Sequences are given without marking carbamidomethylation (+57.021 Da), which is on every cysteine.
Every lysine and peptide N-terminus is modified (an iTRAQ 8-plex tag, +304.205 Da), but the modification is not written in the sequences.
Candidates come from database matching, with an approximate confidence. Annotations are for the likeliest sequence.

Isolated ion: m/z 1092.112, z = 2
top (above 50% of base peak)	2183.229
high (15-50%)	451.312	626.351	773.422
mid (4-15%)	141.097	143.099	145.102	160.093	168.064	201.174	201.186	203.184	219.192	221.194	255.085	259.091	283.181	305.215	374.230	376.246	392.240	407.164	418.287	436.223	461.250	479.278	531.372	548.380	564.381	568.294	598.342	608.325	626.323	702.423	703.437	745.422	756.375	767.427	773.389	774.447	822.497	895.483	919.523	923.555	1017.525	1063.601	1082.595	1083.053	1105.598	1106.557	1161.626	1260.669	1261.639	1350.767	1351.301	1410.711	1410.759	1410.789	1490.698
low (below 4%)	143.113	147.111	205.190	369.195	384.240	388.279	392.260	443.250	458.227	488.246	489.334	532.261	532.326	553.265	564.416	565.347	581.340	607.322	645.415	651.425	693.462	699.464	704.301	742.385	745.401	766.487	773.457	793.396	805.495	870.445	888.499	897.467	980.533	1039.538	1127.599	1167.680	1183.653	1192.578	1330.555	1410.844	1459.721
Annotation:
- 626.351: b3
- 451.312: y1
- 773.422: b4
- 1410.789: y10
- 392.240: b1
- 608.325: b3-H2O
- 305.215: intact tag
- 1017.525: b6
- 923.555: y5
- 598.342: a3
- 479.278: b2
- 745.422: a4
- 822.497: y4
- 1260.669: b9
- 693.462: y3
- 564.416: y2
Proposed peptide: SSFFPFSGVTEELK, near certain, 99%
Molecular formula: C88[13C]14H155N21[15N]2O29; Matched intensity: 22%; Backbone bonds with an ion: 10 of 13; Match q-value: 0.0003; Source protein: Gfo/Idh/MocA-like oxidoreductase N-terminal domain-containing protein (Ahy_B03g066648, A0A445A4K3); Residues: 288-301; Taxon: Arachis hypogaea; Residues whose order the peaks leave open: P5-F6, S7-V9

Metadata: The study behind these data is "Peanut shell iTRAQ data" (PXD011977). In terms of species, the sample is from Arachis hypogaea. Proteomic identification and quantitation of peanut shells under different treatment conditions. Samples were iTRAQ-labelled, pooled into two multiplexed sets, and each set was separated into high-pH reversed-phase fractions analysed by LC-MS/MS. The sample: run type: fraction series; material: shell; extract: high-pH reversed-phase peptide fraction; itraq channels: mixed treatment conditions. The proteins had been digested by trypsin. Mass spectrometer used: TripleTOF 5600.